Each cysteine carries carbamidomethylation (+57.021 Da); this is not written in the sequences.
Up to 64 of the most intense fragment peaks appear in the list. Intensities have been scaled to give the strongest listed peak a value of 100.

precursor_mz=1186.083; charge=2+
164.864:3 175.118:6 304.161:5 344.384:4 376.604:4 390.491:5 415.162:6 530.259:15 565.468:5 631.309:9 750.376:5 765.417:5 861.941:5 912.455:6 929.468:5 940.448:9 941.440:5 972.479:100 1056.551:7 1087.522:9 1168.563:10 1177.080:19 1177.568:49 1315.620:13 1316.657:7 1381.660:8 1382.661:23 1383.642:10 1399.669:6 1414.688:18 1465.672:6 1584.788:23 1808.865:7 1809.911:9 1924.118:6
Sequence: QYGTISHGIVEVDPMLTPEER, high
Mods: none | Intensity explained: 80% | Backbone bonds with an ion: 10 of 20 | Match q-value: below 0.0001 | Organism: Homo sapiens
Peak identities:
175.118	y(1)
304.161	y(2)
530.259	y(4)
631.309	y(5)
972.479	y(8)
1087.522	y(9)
1315.620	y(11)
1414.688	y(12)
1584.788	y(14)
1808.865	y(16)
1056.551	b(10)
1399.669	b(13)
940.448	b(9)-17
1168.563	b(11)-17
1381.660	b(13)-18
1382.661	b(13)-17
861.941	b(16)-18^2
912.455	b(17)-18^2
1177.080	prec-18^2
1177.568	prec-17^2

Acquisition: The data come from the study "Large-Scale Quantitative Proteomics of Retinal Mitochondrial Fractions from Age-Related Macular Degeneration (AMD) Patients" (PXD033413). The analysed material came from Homo sapiens. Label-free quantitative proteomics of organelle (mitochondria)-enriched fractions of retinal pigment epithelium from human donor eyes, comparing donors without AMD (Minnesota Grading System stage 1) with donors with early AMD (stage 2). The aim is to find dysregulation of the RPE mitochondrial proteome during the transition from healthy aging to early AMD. Sample details: material: retinal pigment epithelium, organelle-enriched fraction; clinical group: no AMD (Minnesota Grading System stage 1). Protease used: trypsin. Recorded on Orbitrap Fusion Lumos.